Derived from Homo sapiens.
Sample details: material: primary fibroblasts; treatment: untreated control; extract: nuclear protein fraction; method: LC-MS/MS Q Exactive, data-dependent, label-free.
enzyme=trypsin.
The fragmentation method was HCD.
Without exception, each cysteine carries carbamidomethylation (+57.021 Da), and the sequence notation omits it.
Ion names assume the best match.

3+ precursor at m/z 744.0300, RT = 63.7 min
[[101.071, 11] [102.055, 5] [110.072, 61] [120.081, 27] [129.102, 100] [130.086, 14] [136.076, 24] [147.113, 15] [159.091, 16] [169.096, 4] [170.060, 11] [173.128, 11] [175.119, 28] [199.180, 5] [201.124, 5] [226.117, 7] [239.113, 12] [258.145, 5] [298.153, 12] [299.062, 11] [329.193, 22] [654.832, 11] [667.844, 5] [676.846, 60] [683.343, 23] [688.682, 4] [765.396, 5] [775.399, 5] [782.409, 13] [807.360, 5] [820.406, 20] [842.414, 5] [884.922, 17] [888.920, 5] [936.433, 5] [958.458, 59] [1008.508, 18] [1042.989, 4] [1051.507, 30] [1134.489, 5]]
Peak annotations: 175.119 (y1), 329.193 (y3), 683.343 (y7), 782.409 (y8), 1008.508 (y10), 676.846 (y13^2), 820.406 (y16^2), 884.922 (y17^2), 958.458 (y18^2), 1051.507 (y19^2), 765.396 (y8-NH3), 667.844 (y13-H2O^2), 1042.989 (y19-NH3^2), 298.153 (b2-NH3), 169.096 (int. PA), 226.117 (int. PAG), 102.055 (immonium E), 120.081 (immonium F), 159.091 (immonium W)
Interpretation: KWFEATDSRTPEVPAGEGPR
ID confidence: high
Could also be: none found
Elemental formula: C98H148N28O32; Mass error: -5.9 ppm; Protein: TRIO and F-actin-binding protein (TRIOBP, Q9H2D6); Residues: 1988-2007